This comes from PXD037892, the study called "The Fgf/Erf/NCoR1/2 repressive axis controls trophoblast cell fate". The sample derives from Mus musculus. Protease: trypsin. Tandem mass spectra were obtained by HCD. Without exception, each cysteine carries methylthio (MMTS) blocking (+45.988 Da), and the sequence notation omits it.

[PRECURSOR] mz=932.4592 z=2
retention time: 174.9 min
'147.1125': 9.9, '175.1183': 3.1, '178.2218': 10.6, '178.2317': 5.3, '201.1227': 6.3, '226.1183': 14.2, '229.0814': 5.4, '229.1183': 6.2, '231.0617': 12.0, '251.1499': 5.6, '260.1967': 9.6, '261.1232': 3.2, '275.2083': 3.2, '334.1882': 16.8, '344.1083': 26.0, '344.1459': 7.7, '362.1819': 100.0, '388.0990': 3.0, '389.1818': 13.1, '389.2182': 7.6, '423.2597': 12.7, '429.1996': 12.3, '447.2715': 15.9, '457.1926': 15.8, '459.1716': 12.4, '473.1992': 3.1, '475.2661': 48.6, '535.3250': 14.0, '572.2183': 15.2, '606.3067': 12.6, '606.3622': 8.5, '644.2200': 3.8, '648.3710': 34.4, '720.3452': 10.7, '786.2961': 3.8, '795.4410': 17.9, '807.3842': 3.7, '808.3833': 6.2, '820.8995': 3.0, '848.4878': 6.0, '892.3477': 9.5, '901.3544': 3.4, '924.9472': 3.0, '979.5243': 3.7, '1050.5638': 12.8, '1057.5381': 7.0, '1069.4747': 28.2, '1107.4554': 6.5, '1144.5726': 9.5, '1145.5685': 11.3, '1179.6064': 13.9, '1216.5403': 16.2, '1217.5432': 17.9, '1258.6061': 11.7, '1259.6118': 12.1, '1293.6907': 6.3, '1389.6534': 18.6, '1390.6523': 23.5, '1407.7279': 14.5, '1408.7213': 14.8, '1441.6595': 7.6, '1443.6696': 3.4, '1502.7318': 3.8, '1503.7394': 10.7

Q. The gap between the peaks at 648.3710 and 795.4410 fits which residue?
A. The step is 147.0700; phenylalanine (F) has residue mass 147.0684 and matches it.

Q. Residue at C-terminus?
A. Lysine, i.e. K.

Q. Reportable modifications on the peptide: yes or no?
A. Affirmative: cyclisation to pyroglutamate on the N-terminus.

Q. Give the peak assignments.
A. 147.1125 -> y1; 226.1183 -> internal PQ; 251.1499 -> internal IH; 260.1967 -> y2; 334.1882 -> a3; 362.1819 -> b3; 389.1818 -> internal PQY; 423.2597 -> y3; 447.2715 -> a4; 475.2661 -> b4; 606.3067 -> b5; 648.3710 -> y5; 720.3452 -> b6; 795.4410 -> y6; 807.3842 -> b7; 1057.5381 -> y8; 1069.4747 -> b9; 1144.5726 -> y9; 1145.5685 -> y9 iso1; 1216.5403 -> b10; 1217.5432 -> b10 iso1; 1258.6061 -> y10; 1259.6118 -> y10 iso1; 1389.6534 -> y11; 1390.6523 -> y11 iso1; 1441.6595 -> b12; 1502.7318 -> y12

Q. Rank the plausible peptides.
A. (-17.03)-QIHLMNSFDFPQYLK - 99%

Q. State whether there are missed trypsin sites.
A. Missed sites: 0.